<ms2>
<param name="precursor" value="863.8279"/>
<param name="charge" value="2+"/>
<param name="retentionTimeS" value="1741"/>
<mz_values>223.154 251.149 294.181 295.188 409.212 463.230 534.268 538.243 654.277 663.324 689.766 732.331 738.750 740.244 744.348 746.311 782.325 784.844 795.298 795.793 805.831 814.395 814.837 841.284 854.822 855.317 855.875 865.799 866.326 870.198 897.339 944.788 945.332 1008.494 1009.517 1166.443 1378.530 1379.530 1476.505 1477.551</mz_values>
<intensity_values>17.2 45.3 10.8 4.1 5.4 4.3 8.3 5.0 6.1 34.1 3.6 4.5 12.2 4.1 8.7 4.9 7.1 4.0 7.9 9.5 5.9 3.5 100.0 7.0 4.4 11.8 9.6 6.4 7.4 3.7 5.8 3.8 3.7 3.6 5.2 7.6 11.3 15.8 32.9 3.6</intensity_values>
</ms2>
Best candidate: HLPDAES(ph)DEDEDFK
ID confidence: 0.99
Close rivals: none in contention
Monoisotopic mass: 1725.6407 Da | Error: +0.3 ppm | Backbone bonds with an ion: 9 of 13 | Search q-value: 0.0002 | Source protein: Septin-2 (SEPTIN2, Q15019) | Taxon: Homo sapiens | Precursor neutral mass: 1725.641 Da
Labelled peaks:
precursor-H3PO4++: 814.84
b2: 251.15
y12: 1476.51
a2: 223.15
y12-H3PO4 M+1: 1379.53
y12++: 738.75
precursor-NH3++: 855.32
y12-H3PO4: 1378.53
y2: 294.18
y13++ M+1: 795.79
b5: 534.27
y13++: 795.30
y10-H3PO4: 1166.44
y6: 782.33
y7: 897.34
y3: 409.21
y4: 538.24
y13-H3PO4++: 746.31
b7-H3PO4: 732.33
precursor-H2O++: 854.82
b4: 463.23
b8: 945.33
y12-H3PO4++: 689.77

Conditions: Sample origin: Homo sapiens. Protein cleavage by trypsin. Source instrument: autoflex.